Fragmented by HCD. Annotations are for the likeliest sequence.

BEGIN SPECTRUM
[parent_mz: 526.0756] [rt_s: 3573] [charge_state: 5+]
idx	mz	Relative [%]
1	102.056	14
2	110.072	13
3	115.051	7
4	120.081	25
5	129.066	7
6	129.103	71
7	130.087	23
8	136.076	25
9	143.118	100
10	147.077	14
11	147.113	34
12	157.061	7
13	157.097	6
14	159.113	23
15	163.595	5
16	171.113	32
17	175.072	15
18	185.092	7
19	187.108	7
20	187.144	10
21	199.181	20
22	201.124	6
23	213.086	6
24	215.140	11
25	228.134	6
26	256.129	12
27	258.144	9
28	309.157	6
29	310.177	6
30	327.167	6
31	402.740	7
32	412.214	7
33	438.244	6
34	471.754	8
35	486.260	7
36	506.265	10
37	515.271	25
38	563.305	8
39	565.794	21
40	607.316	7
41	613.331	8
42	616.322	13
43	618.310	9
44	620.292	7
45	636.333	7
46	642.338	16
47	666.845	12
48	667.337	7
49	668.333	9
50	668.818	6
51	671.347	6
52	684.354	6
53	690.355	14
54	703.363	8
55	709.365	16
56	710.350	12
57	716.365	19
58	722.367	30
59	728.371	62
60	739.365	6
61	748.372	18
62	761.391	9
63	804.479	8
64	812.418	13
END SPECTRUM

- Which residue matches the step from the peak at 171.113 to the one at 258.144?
  The separation is 87.031, consistent with serine (S) at residue mass 87.032.

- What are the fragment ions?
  {"y1+": 147.113, "y2+": 310.177, "y8++": 471.754, "y9++": 515.271, "y10++": 565.794, "y11++": 616.322, "y12++": 666.845, "y13++": 748.372, "y14++": 812.418, "y16+++": 613.331, "y17+++": 642.338, "y18+++": 671.347, "y19+++": 690.355, "y20+++": 709.365, "y21+++": 728.371, "y22+++": 761.391, "b2+": 171.113, "b3+": 258.144, "y1-H2O+": 129.103, "y1-NH3+": 130.087, "y2-NH3++": 147.077, "y9-H2O++": 506.265, "y11-H2O++": 607.316, "y13-H2O++": 739.365, "b4-H2O+": 327.167, "a2+": 143.118, "int(GG)": 115.051, "int(SS-H2O)": 157.061, "int(VG)": 157.097, "int(SV-CO)": 159.113, "int(SS)": 175.072, "int(SV)": 187.108, "int(TI-CO)": 187.144, "int(LS)": 201.124, "int(TI)": 215.140, "Y immonium": 136.076}

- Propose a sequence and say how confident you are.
  GLSSVGGGSSTIKYTTTSSSSRKSYK
Estimated confidence: near certain